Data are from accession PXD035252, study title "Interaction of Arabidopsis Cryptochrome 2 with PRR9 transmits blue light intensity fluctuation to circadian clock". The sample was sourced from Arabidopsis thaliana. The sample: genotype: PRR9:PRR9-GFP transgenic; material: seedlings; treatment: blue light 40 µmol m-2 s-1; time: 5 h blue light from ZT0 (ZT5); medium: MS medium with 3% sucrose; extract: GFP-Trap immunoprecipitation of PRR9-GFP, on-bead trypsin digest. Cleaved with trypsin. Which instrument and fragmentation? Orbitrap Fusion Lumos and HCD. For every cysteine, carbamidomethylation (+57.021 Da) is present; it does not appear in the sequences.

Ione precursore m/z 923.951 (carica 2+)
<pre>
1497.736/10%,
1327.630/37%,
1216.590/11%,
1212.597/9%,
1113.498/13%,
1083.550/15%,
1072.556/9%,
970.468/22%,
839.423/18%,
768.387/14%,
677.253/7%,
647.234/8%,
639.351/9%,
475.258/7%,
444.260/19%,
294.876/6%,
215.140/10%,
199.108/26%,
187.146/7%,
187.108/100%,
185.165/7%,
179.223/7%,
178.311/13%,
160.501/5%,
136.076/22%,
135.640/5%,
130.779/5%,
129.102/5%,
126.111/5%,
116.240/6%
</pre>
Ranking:
- TLTSVHEAMLEDVAYPA: 99%
Calculated monoisotopic mass: 1845.8819 Da; Explained intensity: 62%; Backbone bonds with an ion: 10 of 16; From protein: Small ribosomal subunit protein eS7y (RPS7B, Q9M885); Species: Arabidopsis thaliana; Neutral mass: 1845.887 Da; Termini: one end was not made by the enzyme
Peak labels: 136.076 Imm-Y; 187.108 y2; 187.146 a2; 215.140 b2; 639.351 b6; 768.387 b7; 839.423 b8; 970.468 b9; 1083.550 b10; 1212.597 b11; 1327.630 b12; 1497.736 b14